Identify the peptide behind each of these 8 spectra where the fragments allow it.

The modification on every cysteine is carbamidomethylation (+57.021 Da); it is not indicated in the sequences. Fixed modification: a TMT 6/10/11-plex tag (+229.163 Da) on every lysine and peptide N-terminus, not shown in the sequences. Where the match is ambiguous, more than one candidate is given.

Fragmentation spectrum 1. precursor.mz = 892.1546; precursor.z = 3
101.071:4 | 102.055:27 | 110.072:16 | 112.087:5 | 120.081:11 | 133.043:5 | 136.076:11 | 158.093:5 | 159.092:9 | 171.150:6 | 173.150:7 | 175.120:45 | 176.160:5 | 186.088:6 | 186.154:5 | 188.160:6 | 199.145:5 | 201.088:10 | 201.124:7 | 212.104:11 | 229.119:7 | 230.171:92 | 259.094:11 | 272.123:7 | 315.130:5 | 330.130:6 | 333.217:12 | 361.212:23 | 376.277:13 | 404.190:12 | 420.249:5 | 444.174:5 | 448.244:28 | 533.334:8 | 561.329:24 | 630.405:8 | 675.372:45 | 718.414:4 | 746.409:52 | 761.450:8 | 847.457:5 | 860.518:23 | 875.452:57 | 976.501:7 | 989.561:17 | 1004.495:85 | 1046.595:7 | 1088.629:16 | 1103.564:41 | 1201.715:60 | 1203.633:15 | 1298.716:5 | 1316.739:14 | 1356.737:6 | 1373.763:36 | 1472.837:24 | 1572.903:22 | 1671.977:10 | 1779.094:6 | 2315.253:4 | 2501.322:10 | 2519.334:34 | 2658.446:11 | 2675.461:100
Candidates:
#1 MSINAEEVVVGDLVEVKGGDR - 99%
Explained intensity: 72%
Protein's organism: Homo sapiens
Neutral mass: 2673.442 Da
Interpreted peaks:
101.071:4 = ? | 102.055:27 = imm(E) | 110.072:16 = ? | 112.087:5 = imm(R-NH3) | 120.081:11 = ? | 133.043:5 = ? | 136.076:11 = ? | 158.093:5 = y1-NH3 | 159.092:9 = ? | 171.150:6 = internal VV-CO | 173.150:7 = ? | 175.120:45 = y1 | 176.160:5 = ? | 186.088:6 = internal NA | 186.154:5 = ? | 188.160:6 = ? | 199.145:5 = internal VV | 201.088:10 = internal AE | 201.124:7 = internal SI | 212.104:11 = ? | 229.119:7 = internal EV | 230.171:92 = whole tag | 259.094:11 = internal EE | 272.123:7 = internal VGD | 315.130:5 = internal NAE | 330.130:6 = internal AEE | 333.217:12 = a1 | 361.212:23 = b1 | 376.277:13 = ? | 404.190:12 = y4 | 420.249:5 = a2 | 444.174:5 = internal NAEE | 448.244:28 = b2 | 533.334:8 = a3 | 561.329:24 = b3 | 630.405:8 = ? | 675.372:45 = b4 | 718.414:4 = a5 | 746.409:52 = b5 | 761.450:8 = y5 | 847.457:5 = a6 | 860.518:23 = y6 | 875.452:57 = b6 | 976.501:7 = a7 | 989.561:17 = y7 | 1004.495:85 = b7 | 1046.595:7 = ? | 1088.629:16 = y8 | 1103.564:41 = b8 | 1201.715:60 = y9 | 1203.633:15 = ? | 1298.716:5 = ? | 1316.739:14 = y10 | 1356.737:6 = y11-NH3 | 1373.763:36 = y11 | 1472.837:24 = y12 | 1572.903:22 = ? | 1671.977:10 = ? | 1779.094:6 = ? | 2315.253:4 = ? | 2501.322:10 = ? | 2519.334:34 = ? | 2658.446:11 = ? | 2675.461:100 = ?

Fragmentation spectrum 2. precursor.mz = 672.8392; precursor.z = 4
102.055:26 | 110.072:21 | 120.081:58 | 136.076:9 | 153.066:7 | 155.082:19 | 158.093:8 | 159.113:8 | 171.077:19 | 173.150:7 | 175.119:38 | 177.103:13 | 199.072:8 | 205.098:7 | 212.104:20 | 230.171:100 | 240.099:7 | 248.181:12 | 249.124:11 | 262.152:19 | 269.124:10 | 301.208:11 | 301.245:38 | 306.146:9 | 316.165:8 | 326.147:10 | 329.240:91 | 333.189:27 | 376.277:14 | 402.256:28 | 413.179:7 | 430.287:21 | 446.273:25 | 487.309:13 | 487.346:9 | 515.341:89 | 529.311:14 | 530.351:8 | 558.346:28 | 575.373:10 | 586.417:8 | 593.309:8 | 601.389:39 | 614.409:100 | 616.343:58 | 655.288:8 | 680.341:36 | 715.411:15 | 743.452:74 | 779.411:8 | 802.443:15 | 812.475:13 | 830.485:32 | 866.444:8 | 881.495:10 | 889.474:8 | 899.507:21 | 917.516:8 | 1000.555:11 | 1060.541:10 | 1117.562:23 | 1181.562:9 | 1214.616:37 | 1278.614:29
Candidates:
#1 ATLVESSTSGFTPGGGGSSVSM[Oxidation]IASR - 99%
Explained intensity: 74%
Protein's organism: Homo sapiens
Neutral mass: 2687.328 Da
Interpreted peaks:
102.055:26 = imm(E) | 110.072:21 = ? | 120.081:58 = imm(F) | 136.076:9 = ? | 153.066:7 = ? | 155.082:19 = internal PG | 158.093:8 = y1-NH3 | 159.113:8 = ? | 171.077:19 = ? | 173.150:7 = ? | 175.119:38 = y1 | 177.103:13 = internal GF-CO | 199.072:8 = ? | 205.098:7 = internal GF | 212.104:20 = internal PGG | 230.171:100 = whole tag | 240.099:7 = ? | 248.181:12 = ? | 249.124:11 = internal FT | 262.152:19 = y2 | 269.124:10 = internal PGGG | 301.208:11 = b1 | 301.245:38 = ? | 306.146:9 = internal GFT | 316.165:8 = y3-NH3 | 326.147:10 = internal PGGGG | 329.240:91 = ? | 333.189:27 = y3 | 376.277:14 = ? | 402.256:28 = b2 | 413.179:7 = internal PGGGGS | 430.287:21 = ? | 446.273:25 = y4 | 487.309:13 = ? | 487.346:9 = a3 | 515.341:89 = b3 | 529.311:14 = y5-CH4SO | 530.351:8 = ? | 558.346:28 = ? | 575.373:10 = ? | 586.417:8 = a4 | 593.309:8 = y5 | 601.389:39 = ? | 614.409:100 = b4 | 616.343:58 = y6-CH4SO | 655.288:8 = ? | 680.341:36 = y6 | 715.411:15 = y7-CH4SO | 743.452:74 = b5 | 779.411:8 = y7 | 802.443:15 = y8-CH4SO | 812.475:13 = b6-H2O | 830.485:32 = b6 | 866.444:8 = y8 | 881.495:10 = ? | 889.474:8 = y9-CH4SO | 899.507:21 = b7-H2O | 917.516:8 = b7 | 1000.555:11 = b8-H2O | 1060.541:10 = y12-CH4SO | 1117.562:23 = y13-CH4SO | 1181.562:9 = y13 | 1214.616:37 = y14-CH4SO | 1278.614:29 = y14

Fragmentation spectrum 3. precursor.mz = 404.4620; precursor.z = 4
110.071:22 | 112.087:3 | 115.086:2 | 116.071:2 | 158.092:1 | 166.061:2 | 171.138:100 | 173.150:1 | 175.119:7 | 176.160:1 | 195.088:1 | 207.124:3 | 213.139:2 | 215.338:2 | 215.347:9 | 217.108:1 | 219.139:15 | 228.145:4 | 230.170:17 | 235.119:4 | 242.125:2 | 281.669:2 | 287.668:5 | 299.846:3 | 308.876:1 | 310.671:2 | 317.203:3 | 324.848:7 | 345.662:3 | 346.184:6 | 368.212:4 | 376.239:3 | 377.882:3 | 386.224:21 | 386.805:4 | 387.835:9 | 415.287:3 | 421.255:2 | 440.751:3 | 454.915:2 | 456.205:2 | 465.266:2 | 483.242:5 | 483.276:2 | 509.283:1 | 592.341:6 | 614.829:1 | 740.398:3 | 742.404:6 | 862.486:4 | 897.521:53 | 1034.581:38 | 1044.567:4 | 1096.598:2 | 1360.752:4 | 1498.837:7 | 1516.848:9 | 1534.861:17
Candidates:
#1 SS[Phospho]PHGKHGNR - 95%
Explained intensity: 43%
Protein's organism: Homo sapiens
Neutral mass: 1613.819 Da
Interpreted peaks:
110.071:22 = imm(H) | 112.087:3 = imm(R-NH3) | 115.086:2 = ? | 116.071:2 = ? | 158.092:1 = y1-NH3 | 166.061:2 = ? | 171.138:100 = ? | 173.150:1 = ? | 175.119:7 = y1 | 176.160:1 = ? | 195.088:1 = ? | 207.124:3 = ? | 213.139:2 = ? | 215.338:2 = ? | 215.347:9 = ? | 217.108:1 = ? | 219.139:15 = ? | 228.145:4 = ? | 230.170:17 = whole tag | 235.119:4 = ? | 242.125:2 = y4 2+ | 281.669:2 = ? | 287.668:5 = ? | 299.846:3 = y6 3+ | 308.876:1 = ? | 310.671:2 = b4-H3PO4 2+ | 317.203:3 = b1 | 324.848:7 = ? | 345.662:3 = ? | 346.184:6 = y3 | 368.212:4 = ? | 376.239:3 = ? | 377.882:3 = y8 3+ | 386.224:21 = b2-H3PO4 | 386.805:4 = ? | 387.835:9 = ? | 415.287:3 = ? | 421.255:2 = ? | 440.751:3 = y6-NH3 2+ | 454.915:2 = ? | 456.205:2 = a2 | 465.266:2 = ? | 483.242:5 = y4 | 483.276:2 = b3-H3PO4 | 509.283:1 = y7-NH3 2+ | 592.341:6 = ? | 614.829:1 = ? | 740.398:3 = ? | 742.404:6 = ? | 862.486:4 = ? | 897.521:53 = y6 | 1034.581:38 = y7 | 1044.567:4 = ? | 1096.598:2 = ? | 1360.752:4 = ? | 1498.837:7 = ? | 1516.848:9 = ? | 1534.861:17 = ?

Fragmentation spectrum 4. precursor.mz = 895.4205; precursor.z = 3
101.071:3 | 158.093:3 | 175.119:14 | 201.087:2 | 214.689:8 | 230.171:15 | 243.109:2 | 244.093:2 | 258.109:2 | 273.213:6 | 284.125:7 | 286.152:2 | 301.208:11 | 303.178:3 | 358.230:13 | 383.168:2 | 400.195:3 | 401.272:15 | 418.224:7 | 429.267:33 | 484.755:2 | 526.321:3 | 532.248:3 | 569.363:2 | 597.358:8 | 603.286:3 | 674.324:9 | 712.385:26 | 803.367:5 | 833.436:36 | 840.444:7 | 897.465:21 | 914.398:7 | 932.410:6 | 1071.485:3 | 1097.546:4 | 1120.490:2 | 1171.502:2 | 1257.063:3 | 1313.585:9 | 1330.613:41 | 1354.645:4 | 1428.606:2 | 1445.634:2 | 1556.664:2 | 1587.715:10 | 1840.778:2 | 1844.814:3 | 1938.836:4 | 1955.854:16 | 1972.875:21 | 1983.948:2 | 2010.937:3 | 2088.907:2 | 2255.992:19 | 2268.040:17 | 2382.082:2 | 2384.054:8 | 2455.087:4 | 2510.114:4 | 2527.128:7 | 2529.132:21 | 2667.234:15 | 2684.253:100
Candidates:
#1 AGAPADQGAEAADNQREEAADNQR - 99%
Explained intensity: 80%
Protein's organism: Homo sapiens
Neutral mass: 2683.240 Da
Interpreted peaks:
101.071:3 = imm(Q) | 158.093:3 = y1-NH3 | 175.119:14 = y1 | 201.087:2 = internal AE | 214.689:8 = ? | 230.171:15 = whole tag | 243.109:2 = internal NQ | 244.093:2 = internal DQ | 258.109:2 = internal GAE | 273.213:6 = a1 | 284.125:7 = internal PAD | 286.152:2 = y2-NH3 | 301.208:11 = b1 | 303.178:3 = y2 | 358.230:13 = b2 | 383.168:2 = ? | 400.195:3 = y3-NH3 | 401.272:15 = a3 | 418.224:7 = ? | 429.267:33 = b3 | 484.755:2 = ? | 526.321:3 = b4 | 532.248:3 = y4 | 569.363:2 = a5 | 597.358:8 = b5 | 603.286:3 = y5 | 674.324:9 = y6 | 712.385:26 = b6 | 803.367:5 = y7 | 833.436:36 = ? | 840.444:7 = b7 | 897.465:21 = b8 | 914.398:7 = y8-H2O | 932.410:6 = y8 | 1071.485:3 = y9-NH3 | 1097.546:4 = b10 | 1120.490:2 = ? | 1171.502:2 = ? | 1257.063:3 = ? | 1313.585:9 = y11-NH3 | 1330.613:41 = y11 | 1354.645:4 = b13 | 1428.606:2 = y12-NH3 | 1445.634:2 = y12 | 1556.664:2 = ? | 1587.715:10 = y14 | 1840.778:2 = ? | 1844.814:3 = y17 | 1938.836:4 = ? | 1955.854:16 = y18-NH3 | 1972.875:21 = y18 | 1983.948:2 = ? | 2010.937:3 = b18 | 2088.907:2 = ? | 2255.992:19 = y21 | 2268.040:17 = b21 | 2382.082:2 = b22 | 2384.054:8 = y23 | 2455.087:4 = ? | 2510.114:4 = ? | 2527.128:7 = ? | 2529.132:21 = ? | 2667.234:15 = ? | 2684.253:100 = precursor

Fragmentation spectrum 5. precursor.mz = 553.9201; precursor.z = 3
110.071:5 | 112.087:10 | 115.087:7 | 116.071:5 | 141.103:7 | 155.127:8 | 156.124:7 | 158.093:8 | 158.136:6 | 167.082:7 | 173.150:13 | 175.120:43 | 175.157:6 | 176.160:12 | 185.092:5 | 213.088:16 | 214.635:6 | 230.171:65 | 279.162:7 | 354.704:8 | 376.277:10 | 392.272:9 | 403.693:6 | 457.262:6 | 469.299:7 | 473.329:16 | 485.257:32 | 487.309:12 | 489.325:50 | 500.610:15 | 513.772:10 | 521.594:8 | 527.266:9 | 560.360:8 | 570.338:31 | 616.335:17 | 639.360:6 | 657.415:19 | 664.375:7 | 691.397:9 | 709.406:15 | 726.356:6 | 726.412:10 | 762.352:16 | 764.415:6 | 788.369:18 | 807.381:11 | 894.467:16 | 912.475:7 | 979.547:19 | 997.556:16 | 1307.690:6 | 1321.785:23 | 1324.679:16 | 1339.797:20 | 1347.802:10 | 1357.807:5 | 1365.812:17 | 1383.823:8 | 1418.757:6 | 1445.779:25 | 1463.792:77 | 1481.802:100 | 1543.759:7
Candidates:
#1 EGS[Phospho]PSRS[Phospho]PQGLR - 75%
#2 EGS[Phospho]PS[Phospho]RSPQGLR - 10%
Protein's organism: Homo sapiens
Neutral mass: 1658.738 Da
Interpreted peaks (first sequence):
110.071:5 = ? | 112.087:10 = imm(R-NH3) | 115.087:7 = ? | 116.071:5 = ? | 141.103:7 = ? | 155.127:8 = ? | 156.124:7 = ? | 158.093:8 = y1-NH3 | 158.136:6 = ? | 167.082:7 = ? | 173.150:13 = ? | 175.120:43 = y1 | 175.157:6 = ? | 176.160:12 = ? | 185.092:5 = ? | 213.088:16 = ? | 214.635:6 = ? | 230.171:65 = whole tag | 279.162:7 = ? | 354.704:8 = ? | 376.277:10 = ? | 392.272:9 = ? | 403.693:6 = ? | 457.262:6 = ? | 469.299:7 = ? | 473.329:16 = ? | 485.257:32 = b3-H3PO4 | 487.309:12 = ? | 489.325:50 = ? | 500.610:15 = ? | 513.772:10 = ? | 521.594:8 = ? | 527.266:9 = ? | 560.360:8 = ? | 570.338:31 = y5 | 616.335:17 = ? | 639.360:6 = y6-H3PO4 | 657.415:19 = ? | 664.375:7 = ? | 691.397:9 = ? | 709.406:15 = ? | 726.356:6 = ? | 726.412:10 = ? | 762.352:16 = ? | 764.415:6 = ? | 788.369:18 = ? | 807.381:11 = ? | 894.467:16 = ? | 912.475:7 = ? | 979.547:19 = y9-H3PO4 | 997.556:16 = ? | 1307.690:6 = ? | 1321.785:23 = ? | 1324.679:16 = ? | 1339.797:20 = ? | 1347.802:10 = ? | 1357.807:5 = ? | 1365.812:17 = ? | 1383.823:8 = ? | 1418.757:6 = ? | 1445.779:25 = ? | 1463.792:77 = ? | 1481.802:100 = ? | 1543.759:7 = ?

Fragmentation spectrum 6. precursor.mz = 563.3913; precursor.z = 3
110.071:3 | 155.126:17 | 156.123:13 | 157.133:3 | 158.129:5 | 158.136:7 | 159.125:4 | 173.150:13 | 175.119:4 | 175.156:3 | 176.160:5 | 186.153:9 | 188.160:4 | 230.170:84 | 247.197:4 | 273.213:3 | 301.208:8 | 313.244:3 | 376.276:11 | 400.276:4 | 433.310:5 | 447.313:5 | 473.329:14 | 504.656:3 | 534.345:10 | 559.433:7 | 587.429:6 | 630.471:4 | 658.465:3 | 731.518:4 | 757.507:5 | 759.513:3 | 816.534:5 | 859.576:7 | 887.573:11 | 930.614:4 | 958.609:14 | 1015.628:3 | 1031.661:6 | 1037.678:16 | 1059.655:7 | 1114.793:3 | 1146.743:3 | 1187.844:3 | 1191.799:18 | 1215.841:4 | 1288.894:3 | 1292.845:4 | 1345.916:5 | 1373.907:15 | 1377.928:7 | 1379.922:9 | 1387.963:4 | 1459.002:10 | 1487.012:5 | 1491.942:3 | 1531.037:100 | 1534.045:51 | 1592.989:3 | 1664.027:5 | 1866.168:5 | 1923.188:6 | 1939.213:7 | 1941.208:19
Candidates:
#1 AVKKTPK - 90%
Explained intensity: 22%
Protein's organism: Homo sapiens
Neutral mass: 1687.152 Da
Interpreted peaks:
110.071:3 = ? | 155.126:17 = ? | 156.123:13 = ? | 157.133:3 = ? | 158.129:5 = ? | 158.136:7 = ? | 159.125:4 = ? | 173.150:13 = ? | 175.119:4 = ? | 175.156:3 = ? | 176.160:5 = ? | 186.153:9 = ? | 188.160:4 = ? | 230.170:84 = whole tag | 247.197:4 = ? | 273.213:3 = a1 | 301.208:8 = b1 | 313.244:3 = ? | 376.276:11 = y1 | 400.276:4 = b2 | 433.310:5 = ? | 447.313:5 = ? | 473.329:14 = y2 | 504.656:3 = ? | 534.345:10 = ? | 559.433:7 = ? | 587.429:6 = ? | 630.471:4 = ? | 658.465:3 = ? | 731.518:4 = ? | 757.507:5 = ? | 759.513:3 = ? | 816.534:5 = ? | 859.576:7 = ? | 887.573:11 = ? | 930.614:4 = ? | 958.609:14 = ? | 1015.628:3 = ? | 1031.661:6 = ? | 1037.678:16 = ? | 1059.655:7 = ? | 1114.793:3 = b4 | 1146.743:3 = ? | 1187.844:3 = a5 | 1191.799:18 = ? | 1215.841:4 = b5 | 1288.894:3 = y5 | 1292.845:4 = ? | 1345.916:5 = ? | 1373.907:15 = ? | 1377.928:7 = ? | 1379.922:9 = ? | 1387.963:4 = y6 | 1459.002:10 = ? | 1487.012:5 = ? | 1491.942:3 = ? | 1531.037:100 = ? | 1534.045:51 = ? | 1592.989:3 = ? | 1664.027:5 = ? | 1866.168:5 = ? | 1923.188:6 = ? | 1939.213:7 = ? | 1941.208:19 = ?

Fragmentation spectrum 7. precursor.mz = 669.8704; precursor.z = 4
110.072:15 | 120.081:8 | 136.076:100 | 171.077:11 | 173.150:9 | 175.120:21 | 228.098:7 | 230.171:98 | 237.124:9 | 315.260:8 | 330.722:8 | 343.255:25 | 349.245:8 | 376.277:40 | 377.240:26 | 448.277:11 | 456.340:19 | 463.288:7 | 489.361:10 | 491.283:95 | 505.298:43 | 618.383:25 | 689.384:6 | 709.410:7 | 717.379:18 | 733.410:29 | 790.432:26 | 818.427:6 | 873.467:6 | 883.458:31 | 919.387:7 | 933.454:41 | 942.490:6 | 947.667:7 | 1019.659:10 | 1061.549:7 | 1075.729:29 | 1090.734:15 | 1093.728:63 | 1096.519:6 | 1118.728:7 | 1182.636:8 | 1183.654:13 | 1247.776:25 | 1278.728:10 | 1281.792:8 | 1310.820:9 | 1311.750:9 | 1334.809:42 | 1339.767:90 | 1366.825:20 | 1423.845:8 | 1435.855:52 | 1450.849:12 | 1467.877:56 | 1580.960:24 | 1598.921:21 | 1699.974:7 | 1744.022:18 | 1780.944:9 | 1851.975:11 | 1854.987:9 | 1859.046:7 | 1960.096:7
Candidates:
#1 FNPETDYLTGTDGKKFR - 99%
Explained intensity: 48%
Protein's organism: Homo sapiens
Neutral mass: 2675.452 Da
Interpreted peaks:
110.072:15 = ? | 120.081:8 = imm(F) | 136.076:100 = imm(Y) | 171.077:11 = ? | 173.150:9 = ? | 175.120:21 = y1 | 228.098:7 = ? | 230.171:98 = whole tag | 237.124:9 = ? | 315.260:8 = ? | 330.722:8 = ? | 343.255:25 = ? | 349.245:8 = a1 | 376.277:40 = ? | 377.240:26 = b1 | 448.277:11 = ? | 456.340:19 = ? | 463.288:7 = a2 | 489.361:10 = ? | 491.283:95 = b2 | 505.298:43 = ? | 618.383:25 = ? | 689.384:6 = a4 | 709.410:7 = ? | 717.379:18 = b4 | 733.410:29 = ? | 790.432:26 = a5 | 818.427:6 = b5 | 873.467:6 = ? | 883.458:31 = ? | 919.387:7 = ? | 933.454:41 = b6 | 942.490:6 = ? | 947.667:7 = ? | 1019.659:10 = ? | 1061.549:7 = ? | 1075.729:29 = ? | 1090.734:15 = ? | 1093.728:63 = y5 | 1096.519:6 = b7 | 1118.728:7 = ? | 1182.636:8 = ? | 1183.654:13 = ? | 1247.776:25 = ? | 1278.728:10 = ? | 1281.792:8 = ? | 1310.820:9 = ? | 1311.750:9 = ? | 1334.809:42 = ? | 1339.767:90 = ? | 1366.825:20 = y8 | 1423.845:8 = ? | 1435.855:52 = ? | 1450.849:12 = y9-NH3 | 1467.877:56 = y9 | 1580.960:24 = y10 | 1598.921:21 = ? | 1699.974:7 = ? | 1744.022:18 = y11 | 1780.944:9 = ? | 1851.975:11 = ? | 1854.987:9 = ? | 1859.046:7 = y12 | 1960.096:7 = y13

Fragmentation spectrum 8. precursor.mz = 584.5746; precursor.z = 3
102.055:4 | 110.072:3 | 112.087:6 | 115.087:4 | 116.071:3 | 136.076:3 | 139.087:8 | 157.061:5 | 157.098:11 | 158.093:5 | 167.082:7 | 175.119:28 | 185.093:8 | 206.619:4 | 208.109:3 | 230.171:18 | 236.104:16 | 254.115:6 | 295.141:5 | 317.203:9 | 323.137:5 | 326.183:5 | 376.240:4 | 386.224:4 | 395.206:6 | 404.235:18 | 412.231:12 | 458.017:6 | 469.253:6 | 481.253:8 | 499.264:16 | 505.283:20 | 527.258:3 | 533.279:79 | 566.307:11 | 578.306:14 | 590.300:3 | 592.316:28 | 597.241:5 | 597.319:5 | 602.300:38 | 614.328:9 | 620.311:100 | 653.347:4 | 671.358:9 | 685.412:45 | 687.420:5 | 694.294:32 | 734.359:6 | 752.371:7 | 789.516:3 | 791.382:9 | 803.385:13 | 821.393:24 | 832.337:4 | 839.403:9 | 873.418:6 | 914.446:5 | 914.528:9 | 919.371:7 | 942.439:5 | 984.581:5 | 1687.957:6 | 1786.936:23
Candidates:
#1 SSESPSSS[Phospho]PSS[Phospho]PAR - 55%
#2 SSESPSS[Phospho]SPSS[Phospho]PAR - 25%
#3 SSESPS[Phospho]SSPSS[Phospho]PAR - 15%
Protein's organism: Homo sapiens
Neutral mass: 1750.702 Da
Interpreted peaks (first sequence):
102.055:4 = imm(E) | 110.072:3 = ? | 112.087:6 = imm(R-NH3) | 115.087:4 = ? | 116.071:3 = ? | 136.076:3 = ? | 139.087:8 = ? | 157.061:5 = ? | 157.098:11 = internal SP-CO | 158.093:5 = y1-NH3 | 167.082:7 = internal SP-H2O | 175.119:28 = y1 | 185.093:8 = internal SP | 206.619:4 = y4-H3PO4 2+ | 208.109:3 = ? | 230.171:18 = whole tag | 236.104:16 = ? | 254.115:6 = ? | 295.141:5 = ? | 317.203:9 = b1 | 323.137:5 = ? | 326.183:5 = y3-NH3 | 376.240:4 = a2 | 386.224:4 = b2-H2O | 395.206:6 = ? | 404.235:18 = b2 | 412.231:12 = y4-H3PO4 | 458.017:6 = ? | 469.253:6 = ? | 481.253:8 = ? | 499.264:16 = y5-H3PO4 | 505.283:20 = a3 | 527.258:3 = ? | 533.279:79 = b3 | 566.307:11 = ? | 578.306:14 = ? | 590.300:3 = ? | 592.316:28 = a4 | 597.241:5 = y5 | 597.319:5 = ? | 602.300:38 = b4-H2O | 614.328:9 = ? | 620.311:100 = b4 | 653.347:4 = ? | 671.358:9 = ? | 685.412:45 = ? | 687.420:5 = ? | 694.294:32 = y6 | 734.359:6 = ? | 752.371:7 = ? | 789.516:3 = ? | 791.382:9 = ? | 803.385:13 = ? | 821.393:24 = ? | 832.337:4 = ? | 839.403:9 = ? | 873.418:6 = b7-H2O | 914.446:5 = ? | 914.528:9 = ? | 919.371:7 = ? | 942.439:5 = ? | 984.581:5 = ? | 1687.957:6 = ? | 1786.936:23 = ?

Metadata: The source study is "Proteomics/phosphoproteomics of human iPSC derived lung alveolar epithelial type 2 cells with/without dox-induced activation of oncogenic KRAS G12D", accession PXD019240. Sample from Homo sapiens. Human iPSC-derived alveolar epithelial type 2 cells (iAEC2s) engineered with a doxycycline-inducible oncogenic KRAS G12D cassette were used to model the earliest events of lung adenocarcinoma initiation. Dox-exposed and vehicle-exposed cells were compared by TMT-labelled deep proteomics and phosphoproteomics; all eight samples were pooled in one TMT set, so every run holds both conditions. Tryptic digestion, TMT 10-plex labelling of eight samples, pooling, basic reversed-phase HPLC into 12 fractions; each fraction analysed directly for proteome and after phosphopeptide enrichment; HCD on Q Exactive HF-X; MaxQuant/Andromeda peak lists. Digestion was done with trypsin. Spectrometer: Q Exactive HF-X. Note that fragments of known charge are reported as if singly charged.